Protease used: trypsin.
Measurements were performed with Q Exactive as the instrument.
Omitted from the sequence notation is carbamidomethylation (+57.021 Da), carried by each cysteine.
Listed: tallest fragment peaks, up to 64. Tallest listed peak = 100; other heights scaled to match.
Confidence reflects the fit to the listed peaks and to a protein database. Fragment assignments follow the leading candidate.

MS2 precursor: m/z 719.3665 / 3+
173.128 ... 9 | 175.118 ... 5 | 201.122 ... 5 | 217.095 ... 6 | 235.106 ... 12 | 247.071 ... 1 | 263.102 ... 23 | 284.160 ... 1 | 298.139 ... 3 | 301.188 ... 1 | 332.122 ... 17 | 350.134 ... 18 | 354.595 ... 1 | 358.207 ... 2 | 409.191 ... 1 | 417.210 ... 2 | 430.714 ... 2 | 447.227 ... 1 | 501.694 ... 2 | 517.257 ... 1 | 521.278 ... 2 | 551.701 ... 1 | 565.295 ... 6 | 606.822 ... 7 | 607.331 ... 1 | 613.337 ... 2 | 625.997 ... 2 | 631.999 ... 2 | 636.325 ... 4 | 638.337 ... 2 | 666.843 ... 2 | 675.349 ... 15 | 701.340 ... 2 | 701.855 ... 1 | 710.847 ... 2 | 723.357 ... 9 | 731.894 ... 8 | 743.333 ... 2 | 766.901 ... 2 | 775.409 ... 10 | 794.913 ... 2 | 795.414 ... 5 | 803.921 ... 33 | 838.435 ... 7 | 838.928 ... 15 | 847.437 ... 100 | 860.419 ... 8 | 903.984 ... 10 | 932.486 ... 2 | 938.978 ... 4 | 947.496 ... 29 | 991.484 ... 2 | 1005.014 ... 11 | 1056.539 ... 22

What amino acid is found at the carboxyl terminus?
It is arginine (R).

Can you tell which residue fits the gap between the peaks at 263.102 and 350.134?
A difference of 87.032 is observed; it matches serine (S), residue mass 87.032.

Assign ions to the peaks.
175.118 -> y1 +R | 636.325 -> y6 | 723.357 -> y7 +S | 860.419 -> y8 +H | 430.714 -> y8(2+) | 1056.539 -> y10 +PV | 606.822 -> y11(2+) +R | 675.349 -> y12(2+) +H | 731.894 -> y13(2+) +I | 775.409 -> y14(2+) +S | 803.921 -> y15(2+) +G | 847.437 -> y16(2+) +S | 903.984 -> y17(2+) +I | 947.496 -> y18(2+) +S | 631.999 -> y18(3+) | 1005.014 -> y19(2+) +D | 263.102 -> b2 +FD | 350.134 -> b3 +S | 991.484 -> b19(2+) | 358.207 -> y3-NH3 | 666.843 -> y12-NH3(2+) | 766.901 -> y14-NH3(2+) | 794.913 -> y15-H2O(2+) | 795.414 -> y15-NH3(2+) | 838.435 -> y16-H2O(2+) | 838.928 -> y16-NH3(2+) | 938.978 -> y18-NH3(2+) | 332.122 -> b3-H2O | 235.106 -> a2 | 173.128 -> int. SI-CO | 201.122 -> int. SI

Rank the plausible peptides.
FDSISGSIHRPVHSSSSVTR, probability 99%